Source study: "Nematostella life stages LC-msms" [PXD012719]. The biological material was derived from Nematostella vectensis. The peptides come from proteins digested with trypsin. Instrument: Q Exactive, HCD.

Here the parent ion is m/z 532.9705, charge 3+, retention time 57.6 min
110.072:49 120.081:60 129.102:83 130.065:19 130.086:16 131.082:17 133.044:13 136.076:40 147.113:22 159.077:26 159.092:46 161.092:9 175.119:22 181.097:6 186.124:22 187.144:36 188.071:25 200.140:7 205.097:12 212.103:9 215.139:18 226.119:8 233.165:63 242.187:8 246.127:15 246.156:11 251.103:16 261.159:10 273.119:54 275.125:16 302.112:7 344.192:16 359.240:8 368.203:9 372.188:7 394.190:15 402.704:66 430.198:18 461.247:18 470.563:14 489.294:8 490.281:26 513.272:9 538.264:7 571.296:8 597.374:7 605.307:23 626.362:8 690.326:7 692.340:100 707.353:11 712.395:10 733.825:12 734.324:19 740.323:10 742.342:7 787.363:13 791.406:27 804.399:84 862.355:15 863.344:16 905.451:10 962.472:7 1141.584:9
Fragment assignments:
129.102 y1-H2O
110.072 imm. H
147.113 y1
130.086 y1-NH3
712.395 y6
1141.584 y11
242.187 b2
571.296 y11^2
597.374 y5
Suggested sequence: LKTLAGSDVDIHVTK (very likely, 90%)
Modified residues: none
Error: +0.9 ppm
Intensity explained: 15%
From protein: FAS1 domain-containing protein (NEMVEDRAFT_v1g170371, A7SGF7)
Measured neutral mass: 1595.890 Da
Residues whose order the peaks leave open: L1-K2, T3-L4, A5-V9, I11-T14